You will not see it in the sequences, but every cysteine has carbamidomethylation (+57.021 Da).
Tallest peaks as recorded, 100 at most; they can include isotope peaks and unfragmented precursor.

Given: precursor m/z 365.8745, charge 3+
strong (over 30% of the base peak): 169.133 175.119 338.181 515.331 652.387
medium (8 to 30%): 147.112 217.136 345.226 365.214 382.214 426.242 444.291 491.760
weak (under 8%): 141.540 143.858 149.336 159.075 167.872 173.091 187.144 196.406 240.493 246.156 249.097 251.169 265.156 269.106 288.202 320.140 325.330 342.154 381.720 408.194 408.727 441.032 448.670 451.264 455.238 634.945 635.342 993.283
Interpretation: IMAQHAVVAR (prob. 99%)
Modifications: none; Molecular formula: C47H82N16O12S; Calculated mass: 1094.6019 Da; Precursor error: -0.2 ppm; Protein: Serine/threonine-protein kinase spk-1 (spk-1, Q03563); Neutral mass: 1094.602 Da; Stretches of unproven order: A3-Q4
What each peak is: 175.119 is y1, 217.136 is a2, 246.156 is y2, 345.226 is y3, 382.214 is y7-NH3^2, 426.242 is y8^2, 444.291 is y4, 491.760 is y9^2, 515.331 is y5, 652.387 is y6

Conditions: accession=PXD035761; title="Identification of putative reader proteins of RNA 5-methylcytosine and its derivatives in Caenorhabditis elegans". Species of origin: Caenorhabditis elegans. Conditions of this sample: material: whole worm lysate, RNA bait pulldown; time: gravid adult; medium: NGM plates with E. coli HB101. The proteins had been digested by trypsin. Acquired on Q Exactive. Note that fragments of known charge are reported as if singly charged.